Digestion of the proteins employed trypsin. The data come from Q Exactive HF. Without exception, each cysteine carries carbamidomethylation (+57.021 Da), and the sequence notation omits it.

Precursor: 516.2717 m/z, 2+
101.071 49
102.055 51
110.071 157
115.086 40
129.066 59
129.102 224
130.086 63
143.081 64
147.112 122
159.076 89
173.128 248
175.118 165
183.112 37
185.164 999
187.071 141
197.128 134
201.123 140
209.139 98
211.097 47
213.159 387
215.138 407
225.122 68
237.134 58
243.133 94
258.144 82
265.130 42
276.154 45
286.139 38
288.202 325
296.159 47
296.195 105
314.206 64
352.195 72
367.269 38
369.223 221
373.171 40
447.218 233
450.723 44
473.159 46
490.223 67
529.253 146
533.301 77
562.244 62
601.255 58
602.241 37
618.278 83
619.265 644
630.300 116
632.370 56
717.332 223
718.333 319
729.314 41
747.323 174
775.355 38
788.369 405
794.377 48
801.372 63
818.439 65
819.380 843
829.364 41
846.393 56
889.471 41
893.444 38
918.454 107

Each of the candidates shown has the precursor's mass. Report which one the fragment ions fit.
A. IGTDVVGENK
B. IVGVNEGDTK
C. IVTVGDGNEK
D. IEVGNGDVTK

Option C.

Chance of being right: 99%
Peak identities: 147.112 = y1, 276.154 = y2, 447.218 = y4, 562.244 = y5, 619.265 = y6, 718.333 = y7, 819.380 = y8, 918.454 = y9, 213.159 = b2, 314.206 = b3, 129.102 = y1-H2O, 130.086 = y1-NH3, 258.144 = y2-H2O, 373.171 = y3-NH3, 601.255 = y6-H2O, 602.241 = y6-NH3, 801.372 = y8-H2O, 450.723 = y9-H2O++, 296.195 = b3-H2O, 185.164 = a2, 173.128 = internal VT-CO, 183.112 = internal VT-H2O, 201.123 = internal VT, 102.055 = imm E
Probable second peptide in the scan: DAVEQAEDR/2 at m/z 516.73, with 175.118 = y1, 187.071 = b2, 286.139 = b3, 490.223 = y4, 618.278 = y5, 747.323 = y6, 846.393 = y7